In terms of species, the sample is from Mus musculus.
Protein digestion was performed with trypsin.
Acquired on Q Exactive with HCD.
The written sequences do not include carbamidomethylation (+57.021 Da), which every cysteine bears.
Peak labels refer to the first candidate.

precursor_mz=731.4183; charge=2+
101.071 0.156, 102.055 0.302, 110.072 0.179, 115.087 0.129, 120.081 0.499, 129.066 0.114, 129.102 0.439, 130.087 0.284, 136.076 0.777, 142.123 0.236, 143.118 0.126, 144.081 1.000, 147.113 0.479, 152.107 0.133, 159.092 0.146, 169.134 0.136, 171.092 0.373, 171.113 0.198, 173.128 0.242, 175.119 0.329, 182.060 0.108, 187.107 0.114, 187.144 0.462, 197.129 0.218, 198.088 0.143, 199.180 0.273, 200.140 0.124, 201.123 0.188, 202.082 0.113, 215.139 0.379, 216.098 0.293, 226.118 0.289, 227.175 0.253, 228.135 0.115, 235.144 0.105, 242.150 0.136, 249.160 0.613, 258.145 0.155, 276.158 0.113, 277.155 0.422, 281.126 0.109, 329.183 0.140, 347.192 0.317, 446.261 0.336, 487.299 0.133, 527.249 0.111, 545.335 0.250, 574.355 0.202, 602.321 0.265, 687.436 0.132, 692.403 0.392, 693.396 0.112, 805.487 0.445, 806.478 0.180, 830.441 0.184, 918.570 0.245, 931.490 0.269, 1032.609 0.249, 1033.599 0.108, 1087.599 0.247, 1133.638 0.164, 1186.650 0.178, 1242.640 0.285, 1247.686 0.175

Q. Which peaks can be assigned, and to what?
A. 102.055 E immonium; 120.081 F immonium; 129.102 y1-H2O; 130.087 y1-NH3; 147.113 y1; 187.144 a2; 197.129 b2-H2O; 215.139 b2; 258.145 y2-H2O; 276.158 y2; 329.183 b3; 347.192 y3; 446.261 y4; 527.249 b5-NH3; 545.335 y5; 692.403 y6; 805.487 y7; 918.570 y8; 1032.609 y9; 1133.638 y10; 1247.686 y11

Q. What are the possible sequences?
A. LTNTNLLFVVAEK
Estimated probability: 0.99

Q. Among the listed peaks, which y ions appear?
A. y1, y2, y3, y4, y5, y6, y7, y8, y9, y10 and y11.

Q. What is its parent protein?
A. Voltage-dependent calcium channel subunit alpha-2/delta-2 (Cacna2d2, Q6PHS9), residues 1050 to 1062.

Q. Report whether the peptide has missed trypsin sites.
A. No.

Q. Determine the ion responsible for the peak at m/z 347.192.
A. m/z 347.192: y3, the last 3 residues (AEK), charge 1+.